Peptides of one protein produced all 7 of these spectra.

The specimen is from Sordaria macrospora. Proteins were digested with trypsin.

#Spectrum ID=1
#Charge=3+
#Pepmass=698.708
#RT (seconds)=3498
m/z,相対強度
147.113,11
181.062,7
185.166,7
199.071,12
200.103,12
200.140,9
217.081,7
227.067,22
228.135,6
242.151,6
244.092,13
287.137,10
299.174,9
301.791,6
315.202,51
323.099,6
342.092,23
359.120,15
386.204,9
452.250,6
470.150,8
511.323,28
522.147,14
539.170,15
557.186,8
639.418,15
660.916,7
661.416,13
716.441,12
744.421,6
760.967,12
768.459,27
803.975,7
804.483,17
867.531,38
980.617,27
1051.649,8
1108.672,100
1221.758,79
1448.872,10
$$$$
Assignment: EDDQSAQVLGALVEKPVPAK (confidence 99%)
Annotated peaks: 147.113 -> y(1)+, 200.103 -> internal AQ, 200.140 -> y(2)-H2O+, 217.081 -> a(2)+, 227.067 -> b(2)-H2O+, 228.135 -> internal QV, 242.151 -> internal LGA, 244.092 -> internal DQ, 287.137 -> internal QSA, 299.174 -> internal AQV, 315.202 -> y(3)+, 342.092 -> b(3)-H2O+, 359.120 -> internal DDQ, 386.204 -> internal SAQV, 470.150 -> b(4)-H2O+, 511.323 -> y(5)+, 557.186 -> b(5)-H2O+, 639.418 -> y(6)+, 660.916 -> y(13)++, 716.441 -> y(14)-NH3++, 768.459 -> y(7)+, 803.975 -> y(16)++, 867.531 -> y(8)+, 980.617 -> y(9)+, 1051.649 -> y(10)+, 1108.672 -> y(11)+, 1221.758 -> y(12)+, 1448.872 -> y(14)+

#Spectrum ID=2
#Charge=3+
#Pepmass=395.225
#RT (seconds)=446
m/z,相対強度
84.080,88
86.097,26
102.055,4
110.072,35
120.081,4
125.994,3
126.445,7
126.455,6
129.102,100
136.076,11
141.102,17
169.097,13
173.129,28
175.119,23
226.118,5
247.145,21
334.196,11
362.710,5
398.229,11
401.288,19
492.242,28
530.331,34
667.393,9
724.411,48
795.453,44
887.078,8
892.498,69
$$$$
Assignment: KYPAGHEIIR (confidence 99%)
Annotated peaks: 84.080 -> immonium K-NH3, 86.097 -> immonium L/I, 102.055 -> immonium E, 110.072 -> immonium H, 136.076 -> immonium Y, 141.102 -> internal PA-CO, 169.097 -> internal PA, 175.119 -> y(1)+, 226.118 -> internal PAG, 334.196 -> y(5)++, 362.710 -> y(6)++, 398.229 -> y(7)++, 401.288 -> y(3)+, 530.331 -> y(4)+, 667.393 -> y(5)+, 724.411 -> y(6)+, 795.453 -> y(7)+, 892.498 -> y(8)+

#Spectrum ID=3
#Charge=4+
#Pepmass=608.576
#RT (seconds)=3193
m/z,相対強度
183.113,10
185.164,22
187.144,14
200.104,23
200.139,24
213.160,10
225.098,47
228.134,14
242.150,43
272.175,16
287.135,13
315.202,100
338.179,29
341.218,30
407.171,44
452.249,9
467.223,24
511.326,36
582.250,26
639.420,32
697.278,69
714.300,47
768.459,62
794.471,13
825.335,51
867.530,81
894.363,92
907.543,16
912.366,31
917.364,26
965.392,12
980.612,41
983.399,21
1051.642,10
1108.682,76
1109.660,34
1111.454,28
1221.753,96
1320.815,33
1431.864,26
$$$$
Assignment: SHLEDDQSAQVLGALVEKPVPAK (confidence 99%)
Annotated peaks: 185.164 -> internal VL-CO, 200.104 -> internal AQ, 200.139 -> y(2)-H2O+, 213.160 -> internal VL, 225.098 -> b(2)+, 228.134 -> internal QV, 242.150 -> internal LGA, 287.135 -> internal QSA, 315.202 -> y(3)+, 338.179 -> b(3)+, 341.218 -> internal QVL, 467.223 -> b(4)+, 511.326 -> y(5)+, 582.250 -> b(5)+, 639.420 -> y(6)+, 697.278 -> b(6)+, 768.459 -> y(7)+, 825.335 -> b(7)+, 867.530 -> y(8)+, 894.363 -> b(8)-H2O+, 912.366 -> b(8)+, 965.392 -> b(9)-H2O+, 980.612 -> y(9)+, 983.399 -> b(9)+, 1051.642 -> y(10)+, 1111.454 -> b(10)+, 1221.753 -> y(12)+, 1320.815 -> y(13)+, 1431.864 -> y(14)-NH3+

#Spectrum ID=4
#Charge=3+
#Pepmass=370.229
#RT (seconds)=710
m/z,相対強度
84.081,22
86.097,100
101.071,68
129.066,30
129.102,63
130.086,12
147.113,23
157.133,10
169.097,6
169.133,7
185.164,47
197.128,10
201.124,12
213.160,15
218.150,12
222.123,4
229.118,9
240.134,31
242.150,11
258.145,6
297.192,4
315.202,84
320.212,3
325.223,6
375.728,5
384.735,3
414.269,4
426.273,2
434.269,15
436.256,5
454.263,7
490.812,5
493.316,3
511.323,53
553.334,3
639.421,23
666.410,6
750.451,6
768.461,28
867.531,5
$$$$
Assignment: GALVEKPVPAK (confidence 99%)
Annotated peaks: 84.081 -> immonium K-NH3, 86.097 -> immonium L/I, 101.071 -> a(2)+, 129.066 -> b(2)+, 129.102 -> y(1)-H2O+, 130.086 -> y(1)-NH3+, 147.113 -> y(1)+, 169.097 -> internal PA, 169.133 -> internal PV-CO, 185.164 -> internal LV-CO, 197.128 -> internal PV, 201.124 -> y(2)-NH3+, 213.160 -> internal LV, 218.150 -> y(2)+, 229.118 -> internal VE, 240.134 -> internal EK-H2O, 242.150 -> b(3)+, 258.145 -> internal EK, 297.192 -> y(3)-H2O+, 315.202 -> y(3)+, 320.212 -> y(6)++, 325.223 -> internal KPV, 375.728 -> y(7)-H2O++, 384.735 -> y(7)++, 414.269 -> y(4)+, 434.269 -> y(8)++, 454.263 -> internal VEKP, 490.812 -> y(9)++, 511.323 -> y(5)+, 639.421 -> y(6)+, 750.451 -> y(7)-H2O+, 768.461 -> y(7)+, 867.531 -> y(8)+

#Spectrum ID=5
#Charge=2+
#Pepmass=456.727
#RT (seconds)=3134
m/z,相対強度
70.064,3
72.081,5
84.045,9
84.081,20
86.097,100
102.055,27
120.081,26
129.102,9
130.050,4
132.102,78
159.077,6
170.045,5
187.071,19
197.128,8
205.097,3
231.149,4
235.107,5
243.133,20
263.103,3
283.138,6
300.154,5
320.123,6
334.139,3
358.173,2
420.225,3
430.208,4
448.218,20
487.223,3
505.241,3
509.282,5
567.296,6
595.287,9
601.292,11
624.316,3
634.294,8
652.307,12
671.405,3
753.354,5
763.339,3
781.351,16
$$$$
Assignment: KGDFFGEL (confidence 98%)
Annotated peaks: 84.045 -> immonium E-H2O, 84.081 -> immonium K-NH3, 86.097 -> immonium L/I, 102.055 -> immonium E, 120.081 -> immonium F, 132.102 -> y(1)+, 159.077 -> internal GE-CO, 187.071 -> internal GE, 205.097 -> internal FG, 235.107 -> internal DF-CO, 243.133 -> y(2)-H2O+, 263.103 -> internal DF, 283.138 -> b(3)-H2O+, 300.154 -> y(3)-H2O+, 320.123 -> internal GDF, 334.139 -> internal FGE, 420.225 -> a(4)+, 430.208 -> b(4)-H2O+, 448.218 -> b(4)+, 567.296 -> a(5)+, 595.287 -> b(5)+, 624.316 -> a(6)+, 634.294 -> b(6)-H2O+, 652.307 -> b(6)+, 753.354 -> a(7)+, 763.339 -> b(7)-H2O+, 781.351 -> b(7)+

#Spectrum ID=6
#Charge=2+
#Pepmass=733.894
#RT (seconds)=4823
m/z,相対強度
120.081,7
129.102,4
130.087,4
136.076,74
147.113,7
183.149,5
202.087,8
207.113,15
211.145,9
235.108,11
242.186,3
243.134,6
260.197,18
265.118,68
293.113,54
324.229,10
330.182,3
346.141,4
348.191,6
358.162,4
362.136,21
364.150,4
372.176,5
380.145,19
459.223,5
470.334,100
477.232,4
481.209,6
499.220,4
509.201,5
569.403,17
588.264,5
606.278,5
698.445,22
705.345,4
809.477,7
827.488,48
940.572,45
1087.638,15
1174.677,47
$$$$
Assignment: YESFLEEVPILK (confidence 99%)
Annotated peaks: 120.081 -> immonium F, 129.102 -> y(1)-H2O+, 130.087 -> y(1)-NH3+, 136.076 -> immonium Y, 147.113 -> y(1)+, 183.149 -> internal PI-CO, 207.113 -> internal SF-CO, 211.145 -> internal PI, 235.108 -> internal SF, 242.186 -> y(2)-H2O+, 243.134 -> internal LE, 260.197 -> y(2)+, 265.118 -> a(2)+, 293.113 -> b(2)+, 324.229 -> internal PIL, 330.182 -> internal SFL-H2O, 346.141 -> internal ESF-H2O, 348.191 -> internal SFL, 358.162 -> internal EEV, 362.136 -> b(3)-H2O+, 364.150 -> internal ESF, 372.176 -> internal LEE, 380.145 -> b(3)+, 470.334 -> y(4)+, 477.232 -> internal ESFL, 509.201 -> b(4)-H2O+, 569.403 -> y(5)+, 698.445 -> y(6)+, 809.477 -> y(7)-H2O+, 827.488 -> y(7)+, 940.572 -> y(8)+, 1087.638 -> y(9)+, 1174.677 -> y(10)+

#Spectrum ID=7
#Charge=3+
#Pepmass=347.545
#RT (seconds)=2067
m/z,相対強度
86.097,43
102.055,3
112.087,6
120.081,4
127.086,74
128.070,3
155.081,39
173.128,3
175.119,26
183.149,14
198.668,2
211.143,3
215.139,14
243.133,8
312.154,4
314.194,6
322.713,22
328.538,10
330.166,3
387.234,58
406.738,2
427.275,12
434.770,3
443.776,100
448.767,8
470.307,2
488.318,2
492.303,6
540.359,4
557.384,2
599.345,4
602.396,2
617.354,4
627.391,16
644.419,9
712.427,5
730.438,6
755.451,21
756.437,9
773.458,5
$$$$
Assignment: GPIESILRR (confidence 99%)
Annotated peaks: 86.097 -> immonium L/I, 102.055 -> immonium E, 112.087 -> immonium R-NH3, 127.086 -> a(2)+, 155.081 -> b(2)+, 175.119 -> y(1)+, 183.149 -> internal PI-CO, 211.143 -> internal PI, 215.139 -> internal IE-CO, 243.133 -> internal IE, 312.154 -> internal IES-H2O, 314.194 -> y(2)-NH3+, 322.713 -> y(5)++, 328.538 -> y(8)+++, 330.166 -> internal IES, 387.234 -> y(6)++, 427.275 -> y(3)-NH3+, 434.770 -> y(7)-H2O++, 443.776 -> y(7)++, 470.307 -> internal SILR, 492.303 -> y(8)++, 540.359 -> y(4)-NH3+, 557.384 -> y(4)+, 627.391 -> y(5)-NH3+, 644.419 -> y(5)+, 755.451 -> y(6)-H2O+, 756.437 -> y(6)-NH3+, 773.458 -> y(6)+

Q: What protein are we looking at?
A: cAMP-dependent protein kinase regulatory subunit (SMACR_03233, A0A8S9A2G6).

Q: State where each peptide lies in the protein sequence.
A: SHLEDDQSAQVLGALVEKPVPAK (131-153), EDDQSAQVLGALVEKPVPAK (134-153), GALVEKPVPAK (143-153), YESFLEEVPILK (252-263), KYPAGHEIIR (281-290), KGDFFGEL (322-329), GPIESILRR (362-370).

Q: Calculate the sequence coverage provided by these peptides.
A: 62 out of 385 residues (16%).